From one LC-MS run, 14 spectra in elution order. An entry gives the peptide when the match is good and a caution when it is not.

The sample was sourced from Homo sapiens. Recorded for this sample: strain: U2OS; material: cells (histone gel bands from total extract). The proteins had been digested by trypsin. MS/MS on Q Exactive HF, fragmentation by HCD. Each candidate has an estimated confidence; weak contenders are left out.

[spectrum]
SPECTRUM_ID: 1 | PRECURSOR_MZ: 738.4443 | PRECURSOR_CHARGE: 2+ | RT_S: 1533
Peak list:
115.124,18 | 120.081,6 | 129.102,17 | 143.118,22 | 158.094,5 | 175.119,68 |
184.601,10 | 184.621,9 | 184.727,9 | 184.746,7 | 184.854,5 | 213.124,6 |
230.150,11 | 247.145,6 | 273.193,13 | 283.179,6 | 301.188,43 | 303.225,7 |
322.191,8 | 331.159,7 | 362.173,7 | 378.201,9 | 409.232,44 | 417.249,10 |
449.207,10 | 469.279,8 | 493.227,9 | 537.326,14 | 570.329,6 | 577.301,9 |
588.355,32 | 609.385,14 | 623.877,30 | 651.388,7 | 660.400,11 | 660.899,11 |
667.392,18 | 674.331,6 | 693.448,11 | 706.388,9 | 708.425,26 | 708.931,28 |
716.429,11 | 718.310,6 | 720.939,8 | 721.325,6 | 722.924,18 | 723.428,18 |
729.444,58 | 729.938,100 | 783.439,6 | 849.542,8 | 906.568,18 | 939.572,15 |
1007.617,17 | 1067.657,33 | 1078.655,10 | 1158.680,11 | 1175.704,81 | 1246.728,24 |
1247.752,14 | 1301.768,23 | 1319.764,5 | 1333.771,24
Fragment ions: nothing assigned
Ranked matches: none found

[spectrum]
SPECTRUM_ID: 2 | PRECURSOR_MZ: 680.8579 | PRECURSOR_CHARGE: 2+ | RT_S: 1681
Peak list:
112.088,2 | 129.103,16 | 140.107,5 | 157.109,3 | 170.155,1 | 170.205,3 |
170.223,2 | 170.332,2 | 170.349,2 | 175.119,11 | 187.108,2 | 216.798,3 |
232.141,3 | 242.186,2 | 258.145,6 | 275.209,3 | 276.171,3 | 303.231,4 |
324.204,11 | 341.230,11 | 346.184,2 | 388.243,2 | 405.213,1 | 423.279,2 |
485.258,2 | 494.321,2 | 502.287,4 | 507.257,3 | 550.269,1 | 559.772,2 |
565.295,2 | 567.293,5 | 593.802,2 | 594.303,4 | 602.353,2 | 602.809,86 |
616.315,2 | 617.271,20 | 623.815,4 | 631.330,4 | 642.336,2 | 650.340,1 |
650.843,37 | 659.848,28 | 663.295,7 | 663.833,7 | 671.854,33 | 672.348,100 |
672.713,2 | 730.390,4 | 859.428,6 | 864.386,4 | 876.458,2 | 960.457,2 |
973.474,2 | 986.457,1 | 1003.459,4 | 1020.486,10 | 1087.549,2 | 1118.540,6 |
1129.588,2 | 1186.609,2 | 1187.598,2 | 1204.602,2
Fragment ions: precursor-NH3++ (672.35), precursor-H2O++ (671.85), y(1) (175.12), b(2)-NH3 (324.20), b(2) (341.23), y(8) (1020.49), b(6) (859.43), y(5) (631.33), b(5) (730.39), y(8)-NH3 (1003.46), y(4) (502.29), y(2) (232.14), y(1)-H2O (157.11), b(8)++ (565.30), y(3) (388.24), b(7) (973.47), b(9)++ (593.80), b(8) (1129.59), y(4)-NH3 (485.26), b(9) (1186.61), R-NH3 immonium (112.09)
Ranked matches:
1. K(+56.03)RPYEENRGR - 75%

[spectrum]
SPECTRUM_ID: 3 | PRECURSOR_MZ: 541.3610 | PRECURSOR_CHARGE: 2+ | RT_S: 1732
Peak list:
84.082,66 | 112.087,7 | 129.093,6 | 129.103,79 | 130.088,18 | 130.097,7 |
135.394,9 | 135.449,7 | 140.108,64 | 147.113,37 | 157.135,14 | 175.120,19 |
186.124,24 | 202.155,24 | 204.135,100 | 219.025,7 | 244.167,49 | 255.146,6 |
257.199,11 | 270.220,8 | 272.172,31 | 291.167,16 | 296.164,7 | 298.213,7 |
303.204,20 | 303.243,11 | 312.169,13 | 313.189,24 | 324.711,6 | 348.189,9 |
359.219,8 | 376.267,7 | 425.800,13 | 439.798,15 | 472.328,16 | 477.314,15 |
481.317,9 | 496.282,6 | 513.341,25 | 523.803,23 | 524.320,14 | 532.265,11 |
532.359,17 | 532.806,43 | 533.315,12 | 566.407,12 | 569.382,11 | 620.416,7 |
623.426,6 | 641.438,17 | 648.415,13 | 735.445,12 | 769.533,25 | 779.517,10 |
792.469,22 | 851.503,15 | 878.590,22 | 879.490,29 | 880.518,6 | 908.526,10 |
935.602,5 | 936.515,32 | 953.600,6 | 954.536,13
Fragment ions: nothing assigned
Ranked matches: no confident match

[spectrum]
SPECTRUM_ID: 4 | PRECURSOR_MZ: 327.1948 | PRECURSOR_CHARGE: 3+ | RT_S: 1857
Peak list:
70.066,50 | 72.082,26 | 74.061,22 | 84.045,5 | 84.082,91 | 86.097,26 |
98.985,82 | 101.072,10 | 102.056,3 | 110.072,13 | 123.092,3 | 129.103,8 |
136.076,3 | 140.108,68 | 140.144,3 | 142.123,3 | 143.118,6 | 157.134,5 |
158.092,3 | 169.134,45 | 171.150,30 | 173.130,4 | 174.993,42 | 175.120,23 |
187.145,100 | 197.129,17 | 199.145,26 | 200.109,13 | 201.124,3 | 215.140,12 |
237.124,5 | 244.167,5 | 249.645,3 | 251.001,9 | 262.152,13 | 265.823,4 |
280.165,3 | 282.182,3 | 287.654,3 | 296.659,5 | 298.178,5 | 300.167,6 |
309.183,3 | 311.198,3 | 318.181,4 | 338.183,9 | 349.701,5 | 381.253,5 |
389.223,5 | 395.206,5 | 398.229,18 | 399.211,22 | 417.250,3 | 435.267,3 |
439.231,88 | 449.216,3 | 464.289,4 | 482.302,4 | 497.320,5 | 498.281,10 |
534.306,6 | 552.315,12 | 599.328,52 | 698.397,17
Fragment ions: y(5) (599.33), P immonium (70.07), V immonium (72.08), y(1) (175.12), T immonium (74.06), y(3) (399.21), y(7)++ (398.23), y(6) (698.40), H immonium (110.07), y(2) (262.15), y(3)++ (200.11), y(4) (498.28), TVH internal (338.18), y(5)++ (300.17), PVTVH internal (534.31), y(7)-H2O++ (389.22), b(3) (381.25), a(1) (157.13), PVT internal (298.18), y(6)++ (349.70), y(7)+++ (265.82), b(4)-H2O (464.29), b(4) (482.30), PVT-H2O internal (280.17), y(1)-NH3 (158.09), b(2) (282.18), y(4)++ (249.65)
Ranked matches:
1. K(+56.03)PVTVHSR - 90%
Monoisotopic mass: 978.5611 Da

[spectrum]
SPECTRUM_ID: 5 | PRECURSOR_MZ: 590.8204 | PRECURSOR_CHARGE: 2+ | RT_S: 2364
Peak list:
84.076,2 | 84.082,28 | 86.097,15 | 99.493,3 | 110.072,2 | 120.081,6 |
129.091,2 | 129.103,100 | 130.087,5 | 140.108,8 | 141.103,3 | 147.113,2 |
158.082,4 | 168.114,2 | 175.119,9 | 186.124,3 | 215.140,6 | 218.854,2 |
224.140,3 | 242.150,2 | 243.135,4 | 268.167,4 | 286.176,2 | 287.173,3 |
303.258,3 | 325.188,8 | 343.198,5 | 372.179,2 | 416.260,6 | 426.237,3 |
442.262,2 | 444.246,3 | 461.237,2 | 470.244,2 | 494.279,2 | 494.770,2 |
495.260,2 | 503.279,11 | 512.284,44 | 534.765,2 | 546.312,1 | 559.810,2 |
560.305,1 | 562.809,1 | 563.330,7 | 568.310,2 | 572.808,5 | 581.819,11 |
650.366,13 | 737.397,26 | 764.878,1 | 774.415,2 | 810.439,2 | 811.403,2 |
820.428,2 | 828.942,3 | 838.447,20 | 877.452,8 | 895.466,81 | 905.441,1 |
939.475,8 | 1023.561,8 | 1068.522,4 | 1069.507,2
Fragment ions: nothing assigned
Ranked matches: unassigned

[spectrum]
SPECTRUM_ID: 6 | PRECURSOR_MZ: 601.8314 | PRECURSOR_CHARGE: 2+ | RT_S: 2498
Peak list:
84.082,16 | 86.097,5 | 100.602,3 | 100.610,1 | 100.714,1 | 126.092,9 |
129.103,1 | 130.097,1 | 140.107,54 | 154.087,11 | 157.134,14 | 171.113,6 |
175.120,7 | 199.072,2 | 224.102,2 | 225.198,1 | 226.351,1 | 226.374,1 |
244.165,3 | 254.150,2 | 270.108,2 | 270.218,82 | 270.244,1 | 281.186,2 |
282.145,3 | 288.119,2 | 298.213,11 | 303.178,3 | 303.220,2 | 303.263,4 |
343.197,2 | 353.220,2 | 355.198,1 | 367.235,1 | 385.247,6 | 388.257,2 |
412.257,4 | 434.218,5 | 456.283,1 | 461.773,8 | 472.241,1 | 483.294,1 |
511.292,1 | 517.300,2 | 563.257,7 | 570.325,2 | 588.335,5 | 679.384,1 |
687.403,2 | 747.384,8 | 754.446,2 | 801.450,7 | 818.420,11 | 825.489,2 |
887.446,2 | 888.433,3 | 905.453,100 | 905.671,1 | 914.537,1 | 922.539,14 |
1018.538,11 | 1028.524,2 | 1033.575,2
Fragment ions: y(7) (905.45), a(2) (270.22), a(1) (157.13), y(8) (1018.54), b(2) (298.21), y(6) (818.42), y(5) (747.38), y(4) (563.26), y(1) (175.12), b(3) (385.25), L/I immonium (86.10), y(3) (434.22), y(7)-NH3 (888.43), y(2) (303.18), SAK(+56.03) internal (343.20), y(7)-H2O (887.45), b(2)-NH3 (281.19), b(3)-H2O (367.24), SAK(+56.03)E internal (472.24), b(4) (456.28)
Ranked matches:
1. K(+56.03)ISAK(+56.03)EMQR - 85%
Monoisotopic mass: 1201.6489 Da

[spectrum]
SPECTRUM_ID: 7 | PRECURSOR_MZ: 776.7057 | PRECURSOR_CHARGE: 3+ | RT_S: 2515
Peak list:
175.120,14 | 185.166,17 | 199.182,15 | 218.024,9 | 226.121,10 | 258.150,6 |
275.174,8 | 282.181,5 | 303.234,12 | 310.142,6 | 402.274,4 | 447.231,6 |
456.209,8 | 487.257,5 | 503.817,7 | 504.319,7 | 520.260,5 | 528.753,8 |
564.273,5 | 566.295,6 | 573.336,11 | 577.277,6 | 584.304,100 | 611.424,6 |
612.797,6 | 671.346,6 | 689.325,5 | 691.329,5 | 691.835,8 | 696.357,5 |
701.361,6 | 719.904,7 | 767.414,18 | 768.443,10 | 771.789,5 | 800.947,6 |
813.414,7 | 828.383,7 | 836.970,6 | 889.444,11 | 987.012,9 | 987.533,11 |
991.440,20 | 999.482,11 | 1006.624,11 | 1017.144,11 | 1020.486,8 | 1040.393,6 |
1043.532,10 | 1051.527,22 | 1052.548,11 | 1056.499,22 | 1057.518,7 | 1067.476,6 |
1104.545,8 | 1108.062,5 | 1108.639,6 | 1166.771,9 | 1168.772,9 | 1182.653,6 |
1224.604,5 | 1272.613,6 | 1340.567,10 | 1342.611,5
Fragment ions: y(5) (584.30), b(10) (1056.50), y(8) (991.44), b(9) (999.48), b(2)-NH3 (226.12), b(10)++ (528.75), y(2) (275.17), y(7) (828.38), b(7) (813.41), b(5) (671.35), y(11) (1272.61), y(5)-H2O (566.30), b(12)++ (612.80), DPP internal (310.14), b(11)++ (577.28), y(4) (487.26), b(12) (1224.60), PAL internal (282.18)
Ranked matches:
1. KNDK(+56.03)EAAGEGPALYEDPPDQK - 75%
2. K(+56.03)NDKEAAGEGPALYEDPPDQK - 10%
These differ only in where the modification sits.

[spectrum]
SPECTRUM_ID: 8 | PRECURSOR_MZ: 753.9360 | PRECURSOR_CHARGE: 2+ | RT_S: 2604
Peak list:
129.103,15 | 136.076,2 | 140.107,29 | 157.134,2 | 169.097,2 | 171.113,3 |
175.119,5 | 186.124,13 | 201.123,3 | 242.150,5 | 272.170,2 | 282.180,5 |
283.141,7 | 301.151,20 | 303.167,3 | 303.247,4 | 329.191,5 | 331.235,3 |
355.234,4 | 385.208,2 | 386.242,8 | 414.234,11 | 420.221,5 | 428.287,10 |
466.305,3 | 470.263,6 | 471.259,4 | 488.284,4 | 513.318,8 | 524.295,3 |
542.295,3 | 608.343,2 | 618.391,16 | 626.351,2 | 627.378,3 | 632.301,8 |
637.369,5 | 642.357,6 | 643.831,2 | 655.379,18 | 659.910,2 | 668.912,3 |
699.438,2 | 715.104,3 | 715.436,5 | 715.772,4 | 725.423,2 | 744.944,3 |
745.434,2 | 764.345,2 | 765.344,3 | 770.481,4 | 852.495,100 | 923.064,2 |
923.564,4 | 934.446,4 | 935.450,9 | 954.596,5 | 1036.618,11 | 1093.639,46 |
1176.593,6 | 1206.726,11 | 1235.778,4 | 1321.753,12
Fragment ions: y(7) (852.50), y(9) (1093.64), b(3) (301.15), b(6) (655.38), b(2) (186.12), y(11) (1321.75), y(10) (1206.73), b(4) (414.23), y(8) (1036.62), y(4) (513.32), a(4) (386.24), b(3)-H2O (283.14), y(5) (642.36), DIGK(+56.03) internal (470.26), y(3) (329.19), GK(+56.03) internal (242.15), y(1) (175.12), b(6)-H2O (637.37), K(+56.03)P internal (282.18), b(5) (471.26), IGK(+56.03) internal (355.23), IG internal (171.11), y(12)++ (725.42), y(2) (272.17), b(2)-NH3 (169.10)
Ranked matches:
1. GKDIGK(+56.03)PIEK(+56.03)GPR - 90%
Monoisotopic mass: 1505.8566 Da

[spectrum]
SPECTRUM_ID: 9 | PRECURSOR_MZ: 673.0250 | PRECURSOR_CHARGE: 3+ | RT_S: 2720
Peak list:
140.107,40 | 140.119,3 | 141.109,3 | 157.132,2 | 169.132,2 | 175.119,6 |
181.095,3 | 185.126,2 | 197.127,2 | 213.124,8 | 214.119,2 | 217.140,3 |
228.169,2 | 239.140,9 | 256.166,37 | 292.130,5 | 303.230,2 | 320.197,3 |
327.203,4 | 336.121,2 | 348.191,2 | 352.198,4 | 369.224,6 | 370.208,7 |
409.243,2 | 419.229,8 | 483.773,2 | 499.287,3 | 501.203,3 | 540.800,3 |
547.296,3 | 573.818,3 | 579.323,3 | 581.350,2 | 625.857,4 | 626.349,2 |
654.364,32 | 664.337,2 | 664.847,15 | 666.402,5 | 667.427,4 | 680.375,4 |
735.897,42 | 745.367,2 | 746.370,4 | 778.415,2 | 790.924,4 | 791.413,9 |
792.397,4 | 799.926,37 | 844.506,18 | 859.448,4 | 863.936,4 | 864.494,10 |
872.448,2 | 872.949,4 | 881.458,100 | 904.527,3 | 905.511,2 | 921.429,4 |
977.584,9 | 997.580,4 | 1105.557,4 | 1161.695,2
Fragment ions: y(16)++ (881.46), y(14)++ (735.90), y(15)++ (799.93), b(2) (256.17), y(13)++ (654.36), b(2)-NH3 (239.14), y(15)-NH3++ (791.41), b(3) (419.23), y(1) (175.12), y(3) (369.22), YQ internal (292.13), y(16)-NH3++ (872.95), y(12)++ (625.86), y(15)-H2O++ (790.92), y(3)-NH3 (352.20), K(+56.03)Y-CO internal (320.20), y(10)++ (540.80), y(16)-H2O++ (872.45), PV internal (197.13), K(+56.03)Y internal (348.19), a(2) (228.17)
Ranked matches:
1. AK(+56.03)YQYGGLNSGRPVTPPR - 90%
Monoisotopic mass: 2016.0541 Da

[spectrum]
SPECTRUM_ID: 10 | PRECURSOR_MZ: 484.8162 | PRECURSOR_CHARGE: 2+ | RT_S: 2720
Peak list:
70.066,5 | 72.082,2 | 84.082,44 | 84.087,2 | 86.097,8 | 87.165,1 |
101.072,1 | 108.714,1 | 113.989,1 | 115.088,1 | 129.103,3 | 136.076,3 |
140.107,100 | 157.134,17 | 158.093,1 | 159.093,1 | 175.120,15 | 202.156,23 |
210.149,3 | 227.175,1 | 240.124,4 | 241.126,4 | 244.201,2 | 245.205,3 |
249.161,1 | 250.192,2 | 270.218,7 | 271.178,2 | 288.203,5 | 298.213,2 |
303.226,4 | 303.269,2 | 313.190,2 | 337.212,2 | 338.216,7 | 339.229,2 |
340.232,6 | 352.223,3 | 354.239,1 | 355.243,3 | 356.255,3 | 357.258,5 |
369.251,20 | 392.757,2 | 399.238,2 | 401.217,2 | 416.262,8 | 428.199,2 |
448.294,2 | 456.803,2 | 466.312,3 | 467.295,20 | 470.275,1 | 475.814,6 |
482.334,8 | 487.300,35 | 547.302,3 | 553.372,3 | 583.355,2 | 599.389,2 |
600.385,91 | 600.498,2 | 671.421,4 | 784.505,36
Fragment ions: y(5) (600.39), y(7) (784.51), y(4) (487.30), b(3) (369.25), a(1) (157.13), y(1) (175.12), b(4) (482.33), y(3) (416.26), L/I immonium (86.10), a(2) (270.22), precursor-H2O++ (475.81), y(2) (288.20), y(6) (671.42), b(3)-NH3 (352.22), b(5) (553.37), LAQ internal (313.19), y(2)-NH3 (271.18), y(5)-NH3 (583.36), y(7)++ (392.76), y(3)-NH3 (399.24), b(2) (298.21), y(1)-NH3 (158.09), y(4)-NH3 (470.28), Q immonium (101.07)
Ranked matches:
1. K(+56.03)LALAQLR - 65%
2. (+56.03)-KLALAQLR - 25%
These differ only in where the modification sits.

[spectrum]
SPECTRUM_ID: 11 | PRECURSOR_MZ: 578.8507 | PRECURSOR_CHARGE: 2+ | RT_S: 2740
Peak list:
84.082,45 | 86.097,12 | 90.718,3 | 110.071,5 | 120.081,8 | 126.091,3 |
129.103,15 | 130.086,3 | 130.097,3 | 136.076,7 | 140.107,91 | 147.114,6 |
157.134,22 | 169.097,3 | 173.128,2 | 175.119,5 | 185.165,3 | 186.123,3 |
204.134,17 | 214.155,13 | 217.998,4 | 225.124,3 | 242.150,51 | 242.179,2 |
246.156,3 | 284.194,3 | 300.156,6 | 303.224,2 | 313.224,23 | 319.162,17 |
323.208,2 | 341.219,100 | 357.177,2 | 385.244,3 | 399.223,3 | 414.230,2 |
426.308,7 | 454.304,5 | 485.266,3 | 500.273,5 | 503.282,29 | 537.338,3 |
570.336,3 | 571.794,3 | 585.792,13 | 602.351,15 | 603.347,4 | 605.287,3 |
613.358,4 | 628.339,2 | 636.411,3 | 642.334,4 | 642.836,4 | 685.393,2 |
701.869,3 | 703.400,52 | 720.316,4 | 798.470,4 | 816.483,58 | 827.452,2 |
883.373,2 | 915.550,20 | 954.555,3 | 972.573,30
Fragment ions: b(3) (341.22), y(7) (816.48), y(6) (703.40), b(2) (242.15), K-NH3 immonium (84.08), y(9) (972.57), y(4) (503.28), a(3) (313.22), a(1) (157.13), y(8) (915.55), y(2) (204.13), y(3) (319.16), y(5) (602.35), y(1)-H2O (129.10), a(2) (214.16), L/I immonium (86.10), a(4) (426.31), K(+56.03)D internal (300.16), y(1) (147.11), b(4) (454.30), TVK(+56.03)D internal (500.27), y(7)-H2O (798.47), TVK(+56.03) internal (385.24), b(6)-H2O (636.41), y(1)-NH3 (130.09), b(2)-NH3 (225.12), y(2)-H2O (186.12), y(9)-H2O (954.56), VK(+56.03) internal (284.19), VK(+56.03)D internal (399.22), precursor-NH3++ (570.34), b(5)-H2O (537.34), b(3)-H2O (323.21), y(6)-H2O (685.39), K(+56.03)DG internal (357.18)
Ranked matches:
1. K(+56.03)GVITVK(+56.03)DGK - 90%
Monoisotopic mass: 1155.6863 Da

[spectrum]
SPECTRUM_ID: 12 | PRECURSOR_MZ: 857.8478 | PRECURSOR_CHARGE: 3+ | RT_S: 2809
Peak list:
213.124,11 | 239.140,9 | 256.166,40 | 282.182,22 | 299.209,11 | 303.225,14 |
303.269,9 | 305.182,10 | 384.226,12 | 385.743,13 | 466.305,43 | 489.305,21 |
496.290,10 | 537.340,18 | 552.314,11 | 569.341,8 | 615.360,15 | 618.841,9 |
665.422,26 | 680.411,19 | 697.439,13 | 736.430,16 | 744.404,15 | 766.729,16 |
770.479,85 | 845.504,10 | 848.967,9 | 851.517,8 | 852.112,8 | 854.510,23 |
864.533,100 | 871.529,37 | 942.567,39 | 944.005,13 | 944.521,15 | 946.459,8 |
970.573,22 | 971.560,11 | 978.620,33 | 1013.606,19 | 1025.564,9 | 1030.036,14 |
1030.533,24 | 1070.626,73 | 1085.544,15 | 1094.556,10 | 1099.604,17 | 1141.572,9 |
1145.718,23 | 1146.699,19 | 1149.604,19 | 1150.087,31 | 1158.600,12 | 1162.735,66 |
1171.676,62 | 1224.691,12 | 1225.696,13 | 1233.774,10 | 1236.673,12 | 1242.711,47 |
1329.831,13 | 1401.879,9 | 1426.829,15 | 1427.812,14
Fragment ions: nothing assigned
Ranked matches: unidentified

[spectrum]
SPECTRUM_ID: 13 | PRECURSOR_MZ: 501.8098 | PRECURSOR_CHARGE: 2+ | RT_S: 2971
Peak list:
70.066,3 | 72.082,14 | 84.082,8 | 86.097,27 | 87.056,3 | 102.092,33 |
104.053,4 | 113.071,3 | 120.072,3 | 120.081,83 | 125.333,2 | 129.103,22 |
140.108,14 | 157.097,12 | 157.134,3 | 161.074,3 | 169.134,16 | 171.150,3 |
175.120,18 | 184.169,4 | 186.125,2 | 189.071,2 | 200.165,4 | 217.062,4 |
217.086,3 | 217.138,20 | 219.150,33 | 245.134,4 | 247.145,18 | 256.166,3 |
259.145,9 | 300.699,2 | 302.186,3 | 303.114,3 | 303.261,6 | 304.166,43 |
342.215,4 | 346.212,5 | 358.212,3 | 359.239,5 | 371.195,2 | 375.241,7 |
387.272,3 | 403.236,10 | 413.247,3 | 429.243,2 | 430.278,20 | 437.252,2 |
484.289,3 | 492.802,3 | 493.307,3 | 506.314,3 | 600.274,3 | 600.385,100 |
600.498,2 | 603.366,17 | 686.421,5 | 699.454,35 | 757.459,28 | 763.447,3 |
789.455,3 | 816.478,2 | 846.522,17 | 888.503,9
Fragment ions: y(5) (600.39), F immonium (120.08), b(3) (304.17), y(6) (699.45), VF-CO internal (219.15), a(2) (129.10), y(3) (430.28), VF internal (247.15), y(1) (175.12), y(7) (846.52), V immonium (72.08), b(2) (157.10), b(4) (403.24), a(4) (375.24), VFV internal (346.21), y(2) (359.24), y(2)-NH3 (342.22), AK(+56.03) internal (256.17), b(5)-H2O (484.29), precursor-H2O++ 13C (493.31), precursor-H2O++ (492.80), y(5)++ (300.70)
Ranked matches:
1. GVFVVAAK(+56.03)R - 90%
Monoisotopic mass: 1001.6022 Da

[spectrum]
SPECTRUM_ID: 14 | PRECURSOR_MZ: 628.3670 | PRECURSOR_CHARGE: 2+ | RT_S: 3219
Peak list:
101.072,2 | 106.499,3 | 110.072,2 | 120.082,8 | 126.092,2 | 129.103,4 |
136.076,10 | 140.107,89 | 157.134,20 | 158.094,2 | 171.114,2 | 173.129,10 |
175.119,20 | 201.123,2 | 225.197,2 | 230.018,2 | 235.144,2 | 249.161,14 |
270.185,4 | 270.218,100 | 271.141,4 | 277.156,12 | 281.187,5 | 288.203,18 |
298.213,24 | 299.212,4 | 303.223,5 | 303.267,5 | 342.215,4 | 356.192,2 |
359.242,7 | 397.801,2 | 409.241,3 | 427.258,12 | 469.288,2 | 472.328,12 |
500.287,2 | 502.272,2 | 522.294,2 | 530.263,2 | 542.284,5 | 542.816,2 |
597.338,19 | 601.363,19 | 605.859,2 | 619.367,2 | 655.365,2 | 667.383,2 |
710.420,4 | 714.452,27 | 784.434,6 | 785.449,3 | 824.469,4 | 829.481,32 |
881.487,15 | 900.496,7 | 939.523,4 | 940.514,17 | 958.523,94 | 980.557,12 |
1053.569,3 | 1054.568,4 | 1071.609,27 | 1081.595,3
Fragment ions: a(2) (270.22), y(7) (958.52), y(6) (829.48), y(8) (1071.61), y(5) (714.45), b(2) (298.21), y(1) (175.12), a(1) (157.13), y(4) (601.36), y(7)-H2O (940.51), b(3) (427.26), y(3) (472.33), y(2) (359.24), b(4) (542.28), b(2)-NH3 (281.19), y(2)-NH3 (342.22), b(3)-H2O (409.24), b(5) (655.37), y(1)-NH3 (158.09), precursor-H2O++ (619.37)
Ranked matches:
1. K(+56.03)LEDLELK(+56.03)R - 90%
Monoisotopic mass: 1254.7184 Da